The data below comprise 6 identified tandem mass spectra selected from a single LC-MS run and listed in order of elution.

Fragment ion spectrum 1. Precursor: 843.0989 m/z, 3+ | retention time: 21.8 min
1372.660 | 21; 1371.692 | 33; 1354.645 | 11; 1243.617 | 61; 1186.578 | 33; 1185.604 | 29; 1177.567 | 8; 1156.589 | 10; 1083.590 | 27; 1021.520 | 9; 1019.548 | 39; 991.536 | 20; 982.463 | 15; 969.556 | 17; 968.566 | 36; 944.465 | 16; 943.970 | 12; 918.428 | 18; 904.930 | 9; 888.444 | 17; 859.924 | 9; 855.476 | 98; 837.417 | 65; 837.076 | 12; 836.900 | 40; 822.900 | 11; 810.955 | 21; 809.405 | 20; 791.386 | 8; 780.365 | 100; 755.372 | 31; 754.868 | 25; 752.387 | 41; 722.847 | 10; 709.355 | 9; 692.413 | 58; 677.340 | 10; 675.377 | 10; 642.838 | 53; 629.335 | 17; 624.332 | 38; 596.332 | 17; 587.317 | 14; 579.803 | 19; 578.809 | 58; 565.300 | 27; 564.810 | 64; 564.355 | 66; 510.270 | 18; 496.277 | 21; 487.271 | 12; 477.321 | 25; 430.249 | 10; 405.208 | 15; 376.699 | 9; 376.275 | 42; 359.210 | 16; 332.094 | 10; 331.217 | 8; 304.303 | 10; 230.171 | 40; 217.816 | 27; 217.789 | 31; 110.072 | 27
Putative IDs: {"[+229.1629]-EAGHQGPLHQC[+57.0215]DIYQSTK[+229.1629]": 0.99}
Precursor error: +2.3 ppm
Protein's organism: Rattus norvegicus
Measured neutral mass: 2526.275 Da
Assignments:
- Imm-H, 110.072
- intact tag, 230.171
- a1, 331.217
- b1, 359.210
- y1, 376.275
- b5++, 376.699
- b6++, 405.208
- b2, 430.249
- y2, 477.321
- b3, 487.271
- b8++, 510.270
- y3, 564.355
- b9++, 578.809
- a4, 596.332
- b4, 624.332
- b10++, 642.838
- y4-NH3, 675.377
- y9-H2O++, 677.340
- y4, 692.413
- b11++, 722.847
- b5, 752.387
- y10++, 754.868
- y10++ M+1, 755.372
- b12++, 780.365
- b6-H2O, 791.386
- b6, 809.405
- b13++, 836.900
- prec-NH3+++, 837.417
- y5, 855.476
- y12++, 859.924
- y13++, 888.444
- b14++, 918.428
- y14-NH3++, 943.970
- y14-NH3++ M+1, 944.465
- y6, 968.566
- b15++, 982.463
- b8, 1019.548
- y7, 1083.590
- b9, 1156.589
- y8, 1243.617
- y9-NH3, 1354.645
- y9, 1371.692

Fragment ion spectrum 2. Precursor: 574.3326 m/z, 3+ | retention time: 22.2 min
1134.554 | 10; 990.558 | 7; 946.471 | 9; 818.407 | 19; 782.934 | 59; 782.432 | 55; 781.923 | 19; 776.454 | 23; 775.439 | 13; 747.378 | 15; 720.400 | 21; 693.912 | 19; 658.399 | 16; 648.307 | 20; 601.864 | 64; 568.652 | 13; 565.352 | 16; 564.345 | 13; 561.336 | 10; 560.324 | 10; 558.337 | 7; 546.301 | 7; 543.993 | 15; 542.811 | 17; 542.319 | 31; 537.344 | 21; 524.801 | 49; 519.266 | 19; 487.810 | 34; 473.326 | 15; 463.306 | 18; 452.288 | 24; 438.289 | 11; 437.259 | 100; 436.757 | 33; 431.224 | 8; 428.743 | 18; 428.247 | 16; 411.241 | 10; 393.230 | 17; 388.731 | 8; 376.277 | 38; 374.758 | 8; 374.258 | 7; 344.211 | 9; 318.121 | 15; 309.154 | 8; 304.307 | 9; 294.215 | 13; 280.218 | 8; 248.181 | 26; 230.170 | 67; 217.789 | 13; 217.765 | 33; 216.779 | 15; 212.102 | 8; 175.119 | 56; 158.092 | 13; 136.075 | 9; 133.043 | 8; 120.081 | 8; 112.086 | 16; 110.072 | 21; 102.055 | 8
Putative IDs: {"[+229.1629]-K[+229.1629]STQAVELAC[+57.0215]R": 0.99}
Precursor error: +3.0 ppm
Protein's organism: Rattus norvegicus
Measured neutral mass: 1719.976 Da
Assignments:
- Imm-E, 102.055
- Imm-R-NH3, 112.086
- Imm-C(cam), 133.043
- y1-NH3, 158.092
- y1, 175.119
- intact tag, 230.170
- b1++, 294.215
- y2-NH3, 318.121
- b4++, 452.288
- b5++, 487.810
- y4, 519.266
- b6++, 537.344
- prec-NH3+++, 568.652
- b7++, 601.864
- y5, 648.307
- b8++, 658.399
- b9++, 693.912
- y6, 747.378
- y7, 818.407
- y8, 946.471
- y10, 1134.554

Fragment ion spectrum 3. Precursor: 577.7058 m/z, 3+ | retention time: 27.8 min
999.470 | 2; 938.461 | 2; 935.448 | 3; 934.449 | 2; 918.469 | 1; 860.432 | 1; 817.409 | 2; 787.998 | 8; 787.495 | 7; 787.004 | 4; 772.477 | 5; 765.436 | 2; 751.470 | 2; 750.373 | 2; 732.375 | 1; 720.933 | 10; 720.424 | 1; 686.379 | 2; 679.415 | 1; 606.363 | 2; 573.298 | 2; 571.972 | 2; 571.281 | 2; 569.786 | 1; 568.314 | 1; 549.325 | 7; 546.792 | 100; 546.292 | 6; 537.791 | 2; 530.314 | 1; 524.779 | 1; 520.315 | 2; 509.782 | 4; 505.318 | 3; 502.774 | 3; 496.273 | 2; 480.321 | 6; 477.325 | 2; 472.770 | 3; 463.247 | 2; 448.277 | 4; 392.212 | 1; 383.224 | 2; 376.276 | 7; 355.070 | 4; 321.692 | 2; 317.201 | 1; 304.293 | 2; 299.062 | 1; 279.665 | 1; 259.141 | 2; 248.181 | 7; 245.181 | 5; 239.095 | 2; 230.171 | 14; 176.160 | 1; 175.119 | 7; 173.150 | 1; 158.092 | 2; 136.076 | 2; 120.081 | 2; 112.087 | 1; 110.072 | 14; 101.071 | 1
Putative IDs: {"[+229.1629]-TSLAK[+229.1629]PVAEK[+229.1629]": 0.90}
Precursor error: +2.6 ppm
Protein's organism: Rattus norvegicus
Measured neutral mass: 1730.096 Da
Assignments:
- intact tag, 230.171
- y1, 376.276
- b5++, 480.321
- y2, 505.318
- y5, 772.477

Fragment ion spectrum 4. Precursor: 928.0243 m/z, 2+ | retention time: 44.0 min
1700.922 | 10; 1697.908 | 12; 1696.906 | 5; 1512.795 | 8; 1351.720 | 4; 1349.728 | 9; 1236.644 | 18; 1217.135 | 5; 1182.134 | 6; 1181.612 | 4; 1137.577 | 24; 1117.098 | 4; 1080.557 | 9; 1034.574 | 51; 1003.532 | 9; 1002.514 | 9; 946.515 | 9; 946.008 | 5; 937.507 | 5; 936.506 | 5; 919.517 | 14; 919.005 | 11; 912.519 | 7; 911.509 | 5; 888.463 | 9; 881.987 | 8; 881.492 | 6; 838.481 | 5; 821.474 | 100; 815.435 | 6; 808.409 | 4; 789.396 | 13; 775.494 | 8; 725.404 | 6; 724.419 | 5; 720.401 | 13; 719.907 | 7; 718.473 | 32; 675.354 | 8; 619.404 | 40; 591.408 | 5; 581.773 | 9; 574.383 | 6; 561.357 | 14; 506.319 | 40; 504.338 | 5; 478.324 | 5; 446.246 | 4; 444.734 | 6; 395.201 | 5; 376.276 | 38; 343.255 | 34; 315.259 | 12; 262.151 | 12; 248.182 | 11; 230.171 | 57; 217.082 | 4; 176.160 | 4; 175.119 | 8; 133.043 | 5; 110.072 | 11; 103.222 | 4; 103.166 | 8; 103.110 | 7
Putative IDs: {"[+229.1629]-LYIVGGSDPYGQK[+229.1629]": 0.99}
Precursor error: +2.6 ppm
Measured neutral mass: 1854.034 Da
Assignments:
- intact tag, 230.171
- a1, 315.259
- b1, 343.255
- y1, 376.276
- a2, 478.324
- y2, 504.338
- b2, 506.319
- y3, 561.357
- a3, 591.408
- b3, 619.404
- b4, 718.473
- y4, 724.419
- b5, 775.494
- y5, 821.474
- prec-NH3++, 919.517
- y6, 936.506
- y6 M+1, 937.507
- b8, 1034.574
- y8, 1080.557
- y9, 1137.577
- y10, 1236.644
- y11, 1349.728
- b11, 1351.720
- y12, 1512.795

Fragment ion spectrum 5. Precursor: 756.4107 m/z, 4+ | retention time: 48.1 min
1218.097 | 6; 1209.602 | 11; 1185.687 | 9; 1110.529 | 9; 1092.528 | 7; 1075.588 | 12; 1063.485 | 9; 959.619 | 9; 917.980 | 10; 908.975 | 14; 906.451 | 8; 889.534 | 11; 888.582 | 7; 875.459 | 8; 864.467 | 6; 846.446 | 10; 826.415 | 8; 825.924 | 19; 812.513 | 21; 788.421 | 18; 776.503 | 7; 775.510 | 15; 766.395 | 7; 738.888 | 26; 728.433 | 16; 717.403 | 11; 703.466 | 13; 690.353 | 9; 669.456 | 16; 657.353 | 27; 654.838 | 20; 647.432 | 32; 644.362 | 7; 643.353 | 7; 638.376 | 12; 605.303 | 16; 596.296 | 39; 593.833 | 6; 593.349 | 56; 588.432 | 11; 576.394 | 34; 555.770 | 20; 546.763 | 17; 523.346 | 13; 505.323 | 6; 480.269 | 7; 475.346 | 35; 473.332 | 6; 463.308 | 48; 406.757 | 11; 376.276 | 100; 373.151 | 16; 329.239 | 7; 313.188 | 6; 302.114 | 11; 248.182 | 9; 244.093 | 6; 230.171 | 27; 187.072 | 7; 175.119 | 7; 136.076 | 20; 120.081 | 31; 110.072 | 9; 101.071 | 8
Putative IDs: {"[+229.1629]-RAEVSNAIDQYVTGTIGEGEDLVK[+229.1629]": 0.90}
Precursor error: +3.7 ppm
Protein's organism: Rattus norvegicus
Measured neutral mass: 3021.614 Da
Assignments:
- Imm-Q, 101.071
- Imm-Y, 136.076
- intact tag, 230.171
- int(GEG), 244.093
- y1, 376.276
- y2, 475.346
- y3, 588.432
- b10++, 657.353
- y4, 703.466
- b11++, 738.888
- b12++, 788.421
- b15-H2O++, 908.975
- b15++, 917.980
- y8, 1075.588
- b21-NH3++, 1209.602
- b21++, 1218.097

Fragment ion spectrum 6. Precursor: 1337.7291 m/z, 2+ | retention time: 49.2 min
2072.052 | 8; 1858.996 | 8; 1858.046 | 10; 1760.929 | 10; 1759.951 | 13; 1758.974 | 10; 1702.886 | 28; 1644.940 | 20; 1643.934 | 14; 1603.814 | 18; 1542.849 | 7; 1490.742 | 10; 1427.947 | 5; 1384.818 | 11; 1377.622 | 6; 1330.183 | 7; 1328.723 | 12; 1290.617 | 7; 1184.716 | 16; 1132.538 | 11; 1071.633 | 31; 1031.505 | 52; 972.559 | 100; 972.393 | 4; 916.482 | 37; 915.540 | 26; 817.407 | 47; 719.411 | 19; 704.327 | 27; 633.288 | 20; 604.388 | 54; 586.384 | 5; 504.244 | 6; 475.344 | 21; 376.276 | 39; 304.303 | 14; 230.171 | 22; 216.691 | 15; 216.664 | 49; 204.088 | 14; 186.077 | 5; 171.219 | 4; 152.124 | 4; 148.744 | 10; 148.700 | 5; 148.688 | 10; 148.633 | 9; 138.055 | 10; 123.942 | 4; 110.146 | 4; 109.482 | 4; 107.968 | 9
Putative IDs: {"[+229.1629]-GGC[+57.0215]EAIVDTGTSLLVGPVDEVK[+229.1629]": 0.99}
Precursor error: +5.1 ppm
Protein's organism: Rattus norvegicus
Measured neutral mass: 2673.444 Da
Assignments:
- intact tag, 230.171
- y1, 376.276
- y2, 475.344
- b3, 504.244
- y3-H2O, 586.384
- y3, 604.388
- b4, 633.288
- b5, 704.327
- y4, 719.411
- b6, 817.407
- y6, 915.540
- b7, 916.482
- y7, 972.559
- b8, 1031.505
- y8, 1071.633
- b9, 1132.538
- y9, 1184.716
- b11, 1290.617
- prec-H2O++, 1328.723
- y11, 1384.818
- b13, 1490.742
- b14, 1603.814
- y14, 1643.934
- y14 M+1, 1644.940
- b15, 1702.886
- y15, 1758.974
- y16, 1858.046

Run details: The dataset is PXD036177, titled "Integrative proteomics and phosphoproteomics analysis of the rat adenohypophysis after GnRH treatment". Organism: Rattus norvegicus. Experimental condition: material: adenohypophysis; multiplexed conditions: negative control and GnRH (gonadorelin) treated. Digestion was done with trypsin. Acquired on Q Exactive HF with HCD.